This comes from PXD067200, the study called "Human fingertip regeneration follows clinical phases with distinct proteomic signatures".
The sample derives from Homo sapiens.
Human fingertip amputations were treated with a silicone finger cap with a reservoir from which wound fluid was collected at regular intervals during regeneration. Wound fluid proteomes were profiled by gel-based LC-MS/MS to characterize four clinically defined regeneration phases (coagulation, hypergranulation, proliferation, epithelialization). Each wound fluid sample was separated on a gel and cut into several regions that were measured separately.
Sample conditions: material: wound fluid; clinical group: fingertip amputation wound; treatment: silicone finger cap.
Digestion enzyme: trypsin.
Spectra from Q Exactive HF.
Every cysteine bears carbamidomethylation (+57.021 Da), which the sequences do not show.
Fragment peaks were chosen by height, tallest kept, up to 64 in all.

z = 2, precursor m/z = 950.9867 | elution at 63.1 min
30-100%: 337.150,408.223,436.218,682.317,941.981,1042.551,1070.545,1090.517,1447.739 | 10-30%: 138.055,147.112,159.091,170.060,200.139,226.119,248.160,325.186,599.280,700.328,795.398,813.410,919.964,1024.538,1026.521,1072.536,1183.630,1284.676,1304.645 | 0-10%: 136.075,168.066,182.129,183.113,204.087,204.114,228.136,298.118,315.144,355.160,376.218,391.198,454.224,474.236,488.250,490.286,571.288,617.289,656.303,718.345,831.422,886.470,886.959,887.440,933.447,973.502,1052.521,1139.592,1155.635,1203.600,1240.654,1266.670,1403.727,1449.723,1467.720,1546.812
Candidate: EPQVYTLPPS[Formyl]RDELTK
Probability: 85%
Elemental formula: C84H133N21O29
Theoretical neutral mass: 1899.9578 Da
Error: +0.5 ppm
Cleavages seen: 9 of 15
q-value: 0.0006
Observed mass: 1899.959 Da
Order not shown by the fragments: P2-Q3, P8-D12, E13-L14
Fragment ions:
y1	147.11
y2	248.16
y4	490.29
y9	1070.55
y10	1183.63
y11	1284.68
y12	1447.74
y13	1546.81
y15++	886.47
b3	355.16
b4	454.22
b5	617.29
b6	718.35
b7	831.42
y11-H2O	1266.67
b3-H2O	337.15
b4-H2O	436.22
b5-H2O	599.28
b6-H2O	700.33
b7-H2O	813.41
prec-H2O++	941.98
int QV-CO	200.14
int PQ	226.12
int QV	228.14
int PQV	325.19
int QVY	391.20
int PQVY	488.25
imm Y	136.08